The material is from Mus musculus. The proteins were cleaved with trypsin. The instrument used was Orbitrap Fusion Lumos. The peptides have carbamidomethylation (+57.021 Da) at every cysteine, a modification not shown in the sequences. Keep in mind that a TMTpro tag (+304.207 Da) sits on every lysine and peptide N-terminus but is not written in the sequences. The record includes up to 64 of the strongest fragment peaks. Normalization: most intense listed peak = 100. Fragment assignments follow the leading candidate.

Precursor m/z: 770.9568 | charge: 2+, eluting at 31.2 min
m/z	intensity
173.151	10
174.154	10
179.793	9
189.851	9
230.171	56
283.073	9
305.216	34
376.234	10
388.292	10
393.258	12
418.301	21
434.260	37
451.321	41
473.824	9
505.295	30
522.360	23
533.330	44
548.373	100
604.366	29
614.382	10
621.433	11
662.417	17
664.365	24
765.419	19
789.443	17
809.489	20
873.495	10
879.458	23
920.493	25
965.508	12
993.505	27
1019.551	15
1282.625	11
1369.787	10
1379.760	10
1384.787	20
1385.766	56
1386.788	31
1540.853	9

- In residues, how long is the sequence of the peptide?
  9 residues in total.

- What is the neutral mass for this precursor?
  In daltons, 1539.899, from (m/z − 1.00728) × 2.

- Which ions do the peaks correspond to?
  cleaved tag 305.216, b1 434.260, y1 451.321, b2 505.295, y2 522.360, b3 604.366, y3 621.433, b5 789.443, y5 809.489, b6 920.493, b7 1019.551

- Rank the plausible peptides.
  EAVQGMVAK
Chance of being right: 0.99
Apparently also in the isolation window: LDMTNNPK (2+, m/z 770.94): b2 533.330, y2 548.373, y3 662.417, b3 664.365, b4 765.419, b5 879.458, b6 993.505